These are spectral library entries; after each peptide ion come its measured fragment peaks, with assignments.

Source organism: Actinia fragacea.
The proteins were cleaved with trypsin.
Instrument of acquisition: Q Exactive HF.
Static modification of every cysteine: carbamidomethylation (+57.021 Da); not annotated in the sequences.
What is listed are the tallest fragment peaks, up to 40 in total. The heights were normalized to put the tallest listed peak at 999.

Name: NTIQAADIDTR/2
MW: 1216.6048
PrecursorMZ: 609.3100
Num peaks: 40
101.071 533 immonium Q
102.055 192
110.071 899
120.080 479
129.102 917
130.086 393
133.043 235
136.075 396
147.112 765
159.091 468
171.076 199
173.128 380
175.118 375 y1+
188.102 335 a2+
198.086 526 b2-H2O+
200.138 279
201.122 704
216.097 668 b2+
228.133 225
229.117 413
234.144 574
276.166 999 y2+
277.117 187
307.142 305
311.169 332 b3-H2O+
333.190 412
376.185 184
381.211 529
504.274 299 y4+
591.289 236
690.338 287 y6+
761.375 740 y7+
829.400 204
871.416 221 y8-H2O+
872.404 382 y8-NH3+
874.428 203
889.431 757 y8+
958.438 317
989.461 190
1002.514 347 y9+
Certainty: almost certain

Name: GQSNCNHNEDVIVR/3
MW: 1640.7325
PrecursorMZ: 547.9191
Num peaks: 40
102.055 307 immonium E
110.071 616 immonium H
116.070 155
120.081 150
129.065 280
129.102 999
130.086 333
133.043 154 immonium C(cam)
136.075 182
141.065 144
147.112 697
152.033 227
169.060 481 b2-NH3+
173.091 256
175.118 508 y1+
183.076 209
186.086 473 b2+
201.086 440
210.849 148
218.149 957
252.108 140
274.186 170 y2+
312.117 316
329.180 246
330.127 392
347.191 226
387.270 317 y3+
418.227 191
486.337 323 y4+
499.285 277
529.259 769
539.302 226
597.333 438
601.363 209 y5+
685.311 141 y11++
720.315 314 y12-NH3++
728.830 435 y12++
730.405 178 y6+
844.449 399 y7+
848.458 162
Certainty: almost certain